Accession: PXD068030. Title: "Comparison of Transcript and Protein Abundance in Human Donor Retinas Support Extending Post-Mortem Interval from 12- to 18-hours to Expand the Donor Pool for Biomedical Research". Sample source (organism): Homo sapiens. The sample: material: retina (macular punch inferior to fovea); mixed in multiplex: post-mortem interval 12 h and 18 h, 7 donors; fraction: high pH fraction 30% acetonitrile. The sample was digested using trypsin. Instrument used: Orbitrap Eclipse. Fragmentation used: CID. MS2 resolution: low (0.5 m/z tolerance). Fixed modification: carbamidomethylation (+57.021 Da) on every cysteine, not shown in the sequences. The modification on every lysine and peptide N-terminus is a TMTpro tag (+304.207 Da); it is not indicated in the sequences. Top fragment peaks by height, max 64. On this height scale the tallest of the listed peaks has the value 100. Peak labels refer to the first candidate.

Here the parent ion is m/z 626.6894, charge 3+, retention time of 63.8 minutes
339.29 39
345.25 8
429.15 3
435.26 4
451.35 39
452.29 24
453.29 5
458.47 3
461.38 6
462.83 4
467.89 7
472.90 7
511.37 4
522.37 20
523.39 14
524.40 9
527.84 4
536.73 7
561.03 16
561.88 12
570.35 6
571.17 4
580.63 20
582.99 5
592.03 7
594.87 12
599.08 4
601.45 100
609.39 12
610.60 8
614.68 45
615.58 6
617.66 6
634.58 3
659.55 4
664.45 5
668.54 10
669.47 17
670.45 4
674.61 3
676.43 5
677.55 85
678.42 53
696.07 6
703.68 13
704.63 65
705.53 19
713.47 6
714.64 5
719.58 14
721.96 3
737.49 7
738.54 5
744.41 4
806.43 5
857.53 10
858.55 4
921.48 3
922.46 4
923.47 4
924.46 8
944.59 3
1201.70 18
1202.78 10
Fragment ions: 451.35 (y1 +K), 677.55 (y3 +PE), 339.29 (y3^2), 806.43 (y4 +E), 467.89 (y5^2 +Q), 511.37 (y6^2 +S), 744.41 (b3 +YYL), 857.53 (b4 +L), 944.59 (b5 +S), 472.90 (b5^2), 1201.70 (b7 +QE), 601.45 (b7^2), 659.55 (y3-H2O), 527.84 (b6-H2O^2), 858.55 (b4 13C), 1202.78 (b7 13C)
Rank 1: YYLLSQEPEK 0.99
Backbone bonds with an ion: 6 of 9
Organism: Homo sapiens